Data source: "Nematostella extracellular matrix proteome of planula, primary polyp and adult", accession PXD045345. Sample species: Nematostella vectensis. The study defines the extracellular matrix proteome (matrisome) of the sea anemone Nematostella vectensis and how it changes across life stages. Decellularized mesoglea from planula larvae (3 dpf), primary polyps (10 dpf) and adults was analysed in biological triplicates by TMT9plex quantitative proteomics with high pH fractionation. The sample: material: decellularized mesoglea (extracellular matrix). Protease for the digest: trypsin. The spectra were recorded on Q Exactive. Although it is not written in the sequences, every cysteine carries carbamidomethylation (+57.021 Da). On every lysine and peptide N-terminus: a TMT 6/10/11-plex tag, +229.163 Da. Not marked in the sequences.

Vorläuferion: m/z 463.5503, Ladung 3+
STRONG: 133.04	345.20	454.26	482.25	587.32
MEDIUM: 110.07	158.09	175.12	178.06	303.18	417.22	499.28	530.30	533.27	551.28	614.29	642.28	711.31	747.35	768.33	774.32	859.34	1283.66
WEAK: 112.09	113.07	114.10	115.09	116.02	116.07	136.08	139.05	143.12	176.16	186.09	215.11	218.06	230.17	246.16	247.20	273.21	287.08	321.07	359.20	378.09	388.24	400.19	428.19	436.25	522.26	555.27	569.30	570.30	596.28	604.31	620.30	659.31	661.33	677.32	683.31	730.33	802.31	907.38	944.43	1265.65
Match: DHCCGLNAGR, confident
Error: +0.2 ppm; Cleavages seen: 8 of 9; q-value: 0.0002
Fragment ions:
| m/z | ion |
|---|---|
| 110.07 | immonium H |
| 112.09 | immonium R-NH3 |
| 133.04 | immonium C(cam) |
| 158.09 | y1-NH3 |
| 175.12 | y1 |
| 186.09 | internal NA |
| 215.11 | y2-NH3 |
| 218.06 | internal CG |
| 230.17 | tag ion |
| 303.18 | y3 |
| 321.07 | internal CC |
| 345.20 | b1 |
| 378.09 | internal CCG |
| 400.19 | y4-NH3 |
| 417.22 | y4 |
| 454.26 | a2 |
| 482.25 | b2 |
| 530.30 | y5 |
| 570.30 | y6-NH3 |
| 587.32 | y6 |
| 614.29 | a3 |
| 642.28 | b3 |
| 730.33 | y7-NH3 |
| 747.35 | y7 |
| 774.32 | a4 |
| 802.31 | b4 |
| 859.34 | b5 |
| 907.38 | y8 |